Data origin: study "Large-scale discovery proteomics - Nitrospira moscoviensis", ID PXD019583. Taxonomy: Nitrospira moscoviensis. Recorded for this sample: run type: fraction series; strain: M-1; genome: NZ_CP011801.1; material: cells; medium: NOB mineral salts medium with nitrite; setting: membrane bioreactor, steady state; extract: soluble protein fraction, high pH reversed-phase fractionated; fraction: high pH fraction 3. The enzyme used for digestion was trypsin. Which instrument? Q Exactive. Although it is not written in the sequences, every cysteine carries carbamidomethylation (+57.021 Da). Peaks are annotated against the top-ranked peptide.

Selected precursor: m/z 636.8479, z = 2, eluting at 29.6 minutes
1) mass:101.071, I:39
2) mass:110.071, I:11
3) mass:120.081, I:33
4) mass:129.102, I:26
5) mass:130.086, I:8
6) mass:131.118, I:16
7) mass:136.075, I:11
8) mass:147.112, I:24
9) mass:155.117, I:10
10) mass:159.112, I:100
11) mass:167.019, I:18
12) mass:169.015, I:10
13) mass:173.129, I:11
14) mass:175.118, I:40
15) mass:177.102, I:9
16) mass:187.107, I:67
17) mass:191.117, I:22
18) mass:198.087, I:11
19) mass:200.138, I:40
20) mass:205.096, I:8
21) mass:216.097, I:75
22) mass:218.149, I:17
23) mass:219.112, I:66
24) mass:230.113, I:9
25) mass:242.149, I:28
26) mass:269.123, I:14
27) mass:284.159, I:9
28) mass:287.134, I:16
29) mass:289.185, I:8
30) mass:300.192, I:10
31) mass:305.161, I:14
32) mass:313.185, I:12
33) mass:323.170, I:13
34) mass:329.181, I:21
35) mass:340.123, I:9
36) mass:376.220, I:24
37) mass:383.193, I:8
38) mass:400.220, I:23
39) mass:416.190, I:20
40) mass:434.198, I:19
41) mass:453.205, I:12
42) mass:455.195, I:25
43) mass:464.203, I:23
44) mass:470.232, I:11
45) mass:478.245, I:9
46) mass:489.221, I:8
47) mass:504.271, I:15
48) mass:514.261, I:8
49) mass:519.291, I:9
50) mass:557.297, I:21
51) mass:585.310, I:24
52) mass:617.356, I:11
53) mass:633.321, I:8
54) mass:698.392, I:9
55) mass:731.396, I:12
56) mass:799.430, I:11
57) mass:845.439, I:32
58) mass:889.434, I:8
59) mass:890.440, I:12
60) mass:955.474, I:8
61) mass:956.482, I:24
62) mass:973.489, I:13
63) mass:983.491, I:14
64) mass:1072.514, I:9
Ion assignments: 101.071 imm Q | 129.102 y1-H2O | 130.086 y1-NH3 | 147.112 y1 | 159.112 a2 | 187.107 b2 | 200.138 y2-H2O | 218.149 y2 | 230.113 int SAA | 269.123 int QSA-H2O | 287.134 int QSA | 289.185 y3 | 300.192 b3 | 329.181 int LQS | 376.220 y4 | 470.232 int IQNN | 478.245 y9-H2O 2+ | 504.271 y5 | 617.356 y6 | 731.396 y7 | 845.439 y8 | 955.474 y9-H2O | 956.482 y9-NH3 | 973.489 y9
Shortlist:
  SVIQNNLQSAAK - confident, 99%
Elemental formula: C53H93N17O19
Theoretical neutral mass: 1271.6834 Da
Precursor error: -1.7 ppm
Matched intensity: 44%
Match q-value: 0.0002
From protein: Radical SAM core domain-containing protein (NITMOv2_1729, A0A0K2GBA0)
Residues the ladder does not order: S1-V2